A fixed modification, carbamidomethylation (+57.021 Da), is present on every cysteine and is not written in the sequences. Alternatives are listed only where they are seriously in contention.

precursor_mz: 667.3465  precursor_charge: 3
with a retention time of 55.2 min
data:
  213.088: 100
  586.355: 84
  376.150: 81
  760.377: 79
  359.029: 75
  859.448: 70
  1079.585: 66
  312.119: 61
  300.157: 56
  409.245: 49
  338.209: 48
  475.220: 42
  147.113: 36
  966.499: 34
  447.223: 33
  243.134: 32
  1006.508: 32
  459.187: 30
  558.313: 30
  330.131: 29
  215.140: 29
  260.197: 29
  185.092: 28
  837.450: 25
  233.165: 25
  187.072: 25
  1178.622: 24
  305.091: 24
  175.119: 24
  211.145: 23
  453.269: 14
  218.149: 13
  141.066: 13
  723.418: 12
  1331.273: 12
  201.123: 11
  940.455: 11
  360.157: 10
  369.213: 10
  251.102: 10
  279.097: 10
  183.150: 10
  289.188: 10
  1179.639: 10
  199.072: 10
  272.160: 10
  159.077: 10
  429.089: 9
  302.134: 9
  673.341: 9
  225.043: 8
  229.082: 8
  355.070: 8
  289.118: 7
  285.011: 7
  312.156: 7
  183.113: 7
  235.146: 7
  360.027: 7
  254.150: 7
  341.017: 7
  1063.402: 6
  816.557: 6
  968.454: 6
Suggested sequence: ADIFPDYVLENHPSLAAK - very high
Elemental formula: C92H138N22O28
Calculated monoisotopic mass: 1999.0051 Da
Share of listed intensity explained: 35%
Organism: Sordaria macrospora
Peak identities:
147.113  y1
218.149  y2
289.188  y3
586.355  y6
723.418  y7
837.450  y8
966.499  y9
1079.585  y10
187.072  b2
300.157  b3
447.223  b4
201.123  y2-NH3
159.077  a2
272.160  a3
360.157  int. FPD
369.213  int. PSLA
376.150  int. PDY
475.220  int. PDYV

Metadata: The sample was taken from Sordaria macrospora. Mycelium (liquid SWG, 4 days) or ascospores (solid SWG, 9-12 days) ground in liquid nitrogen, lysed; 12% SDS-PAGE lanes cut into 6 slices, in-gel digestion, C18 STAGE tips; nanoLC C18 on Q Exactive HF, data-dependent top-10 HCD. Experimental condition: genotype: wild type; medium: SWG medium. The peptides result from digestion with trypsin. Setup: Q Exactive HF, HCD.